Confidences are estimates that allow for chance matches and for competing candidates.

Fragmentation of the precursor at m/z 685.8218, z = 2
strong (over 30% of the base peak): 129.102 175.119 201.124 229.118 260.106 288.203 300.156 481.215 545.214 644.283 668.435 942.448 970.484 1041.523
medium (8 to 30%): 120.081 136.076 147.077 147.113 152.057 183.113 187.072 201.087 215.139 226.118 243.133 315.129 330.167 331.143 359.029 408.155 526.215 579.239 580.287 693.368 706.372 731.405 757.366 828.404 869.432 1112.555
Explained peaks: y1 at 147.077, y2-NH3 at 187.072, a2 at 201.124, b2 at 229.118, b3 at 300.156, AEN internal at 315.129, y4 at 408.155, y5-CH4SO at 481.215, b5-NH3 at 526.215, y5 at 545.214, y6-CH4SO at 580.287, y6 at 644.283, y7-CH4SO at 693.368, y7 at 757.366, y8 at 828.404, y9 at 942.448
Call: LDAENAIVHM(+15.99)GGQ 99%
Modified residues: oxidation on M10; Chemical formula: C56H91N17O21S; Mass error: -0.4 ppm; Share of listed intensity explained: 47%; Species: Homo sapiens; Neutral mass: 1369.629 Da; Termini: one end was not made by the enzyme; Order not fixed by the main ion series: L1-D2, M10-G12

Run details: The biological material was derived from Homo sapiens. Experimental condition: strain: MOLM-14; material: cells; genotype: NRAS G12C; extract: multiplexed kinase inhibitor bead enrichment. The peptides result from digestion with trypsin. Acquisition details: instrument Q Exactive HF, fragmentation HCD.